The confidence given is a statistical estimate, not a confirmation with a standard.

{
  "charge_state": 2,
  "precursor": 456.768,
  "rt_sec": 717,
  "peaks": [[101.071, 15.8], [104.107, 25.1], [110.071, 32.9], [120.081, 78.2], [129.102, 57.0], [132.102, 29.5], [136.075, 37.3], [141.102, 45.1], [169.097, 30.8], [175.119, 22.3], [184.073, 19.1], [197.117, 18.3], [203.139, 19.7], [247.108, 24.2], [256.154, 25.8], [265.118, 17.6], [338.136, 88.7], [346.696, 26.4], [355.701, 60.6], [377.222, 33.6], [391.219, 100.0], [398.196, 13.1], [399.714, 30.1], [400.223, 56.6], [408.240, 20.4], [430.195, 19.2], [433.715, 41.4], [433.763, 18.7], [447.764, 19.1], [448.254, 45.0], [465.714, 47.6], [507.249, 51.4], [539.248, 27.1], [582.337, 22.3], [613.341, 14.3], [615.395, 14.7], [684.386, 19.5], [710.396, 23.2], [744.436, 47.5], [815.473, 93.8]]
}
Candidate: PAERKQAL, 95%
Modified residues: none
Chemical formula: C39H69N13O12
Calculated mass: 911.5189 Da
Intensity explained: 43%
Bonds covered: 6 of 7
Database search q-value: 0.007
Protein: Exportin-T (XPOT, O43592)
Location: 609-616
Precursor neutral mass: 911.521 Da
Peak identities: y1 = 132.102, y2 = 203.139, y5 = 615.395, y6 = 744.436, y7 = 815.473, y7^2+ = 408.240, b2 = 169.097, b5 = 582.337, b6 = 710.396, b6^2+ = 355.701, b7^2+ = 391.219, b6-H2O^2+ = 346.696, a2 = 141.102, prec-H2O^2+ = 447.764, prec-NH3^2+ = 448.254, Q immonium = 101.071

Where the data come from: The sample was sourced from Homo sapiens. The study tests how the acetonitrile concentration used to elute MHC class I ligands from C18 cartridges changes which ligands are recovered, including modified peptides and allele-specific ligands. Immunoprecipitated MHC eluates from one cell line lysate were split and eluted with 5%, 20%, 35%, 50% acetonitrile or a sequential mix. The data also support a new MHC class I ligand prediction algorithm. The sample: strain: LP-1; material: cell line MHC class I immunopeptides; extract: 50% acetonitrile C18 elution. Enzyme field: none; sample not digested. The peptide ions were fragmented by HCD; the mass spectrometer was Q Exactive.